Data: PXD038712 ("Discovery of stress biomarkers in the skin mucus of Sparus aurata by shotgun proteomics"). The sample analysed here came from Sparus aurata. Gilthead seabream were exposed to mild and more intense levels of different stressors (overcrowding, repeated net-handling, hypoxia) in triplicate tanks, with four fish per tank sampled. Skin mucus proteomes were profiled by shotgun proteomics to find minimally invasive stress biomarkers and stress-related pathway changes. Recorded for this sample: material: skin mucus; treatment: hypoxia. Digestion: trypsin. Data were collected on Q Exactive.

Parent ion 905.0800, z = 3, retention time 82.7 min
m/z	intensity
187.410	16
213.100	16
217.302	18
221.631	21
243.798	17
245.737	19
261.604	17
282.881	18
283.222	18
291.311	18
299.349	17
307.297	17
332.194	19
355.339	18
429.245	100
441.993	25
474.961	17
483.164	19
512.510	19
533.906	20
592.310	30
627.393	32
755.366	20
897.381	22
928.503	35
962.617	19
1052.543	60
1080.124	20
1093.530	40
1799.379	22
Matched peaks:
- 332.19: y3
- 429.25: y4
- 592.31: y5
- 755.37: y6
- 1052.54: y9
Leading candidate: MGGEAMSHLNSSSGSVEPSLYYPGQK
Certainty: tentative, 60%
Lower-ranked matches: something else - tentative, 40%
Neutral mass: 2712.218 Da